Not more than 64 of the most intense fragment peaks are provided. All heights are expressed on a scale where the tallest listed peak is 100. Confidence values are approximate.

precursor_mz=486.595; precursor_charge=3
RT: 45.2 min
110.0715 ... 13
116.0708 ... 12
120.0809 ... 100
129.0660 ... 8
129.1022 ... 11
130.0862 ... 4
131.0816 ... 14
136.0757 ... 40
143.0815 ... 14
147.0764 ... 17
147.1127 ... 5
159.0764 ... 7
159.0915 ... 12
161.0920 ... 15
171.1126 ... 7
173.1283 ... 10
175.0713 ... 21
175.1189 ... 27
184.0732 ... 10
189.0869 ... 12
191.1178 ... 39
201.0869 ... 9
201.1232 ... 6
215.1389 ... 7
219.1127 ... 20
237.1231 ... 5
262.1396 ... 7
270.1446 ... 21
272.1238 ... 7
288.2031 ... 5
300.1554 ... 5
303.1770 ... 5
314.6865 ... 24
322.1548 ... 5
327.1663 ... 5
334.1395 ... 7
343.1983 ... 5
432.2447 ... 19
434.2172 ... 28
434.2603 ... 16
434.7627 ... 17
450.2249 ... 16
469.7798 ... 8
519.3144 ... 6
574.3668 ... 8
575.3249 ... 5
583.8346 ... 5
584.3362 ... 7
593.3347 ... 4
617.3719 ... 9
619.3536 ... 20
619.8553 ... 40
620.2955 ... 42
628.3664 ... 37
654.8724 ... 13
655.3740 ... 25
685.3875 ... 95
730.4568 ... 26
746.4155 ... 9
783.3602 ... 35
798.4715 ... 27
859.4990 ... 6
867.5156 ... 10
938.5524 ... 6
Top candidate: SANPTQLESK(+114.04)IR 90%
PTMs: a diglycine remnant of ubiquitin on K10; Formula: C60H104N20O22; Monoisotopic mass: 1456.7634 Da; Cleavages seen: 7 of 11; From protein: Splicing factor 3a, subunit 1 (A0A0F7SI04); Protein's organism: Phaffia rhodozyma; Neutral mass: 1456.763 Da; Order not shown by the fragments: S1-A2, P4-Q6, S9-K10
Marked peaks:
131.0816	a2
159.0764	b2
175.1189	y1
288.2031	y2
593.3347	y9(2+)
617.3719	y4
746.4155	y5
859.4990	y6
Probable second peptide in the scan: FAAEVAHGVSALKR [z=3] - b2 219.1127, y5 574.3668, y7 730.4568, y8 867.5156, y9 938.5524

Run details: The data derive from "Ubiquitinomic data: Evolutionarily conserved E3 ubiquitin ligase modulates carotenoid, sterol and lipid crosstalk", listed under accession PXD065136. The sample material stems from Phaffia rhodozyma. Experimental condition: strain: CBS 6938; material: cells; time: 12 h culture; extract: K-ε-GG ubiquitin remnant peptide enrichment. Digest: trypsin. Instrument = Q Exactive HF-X; fragmentation = HCD.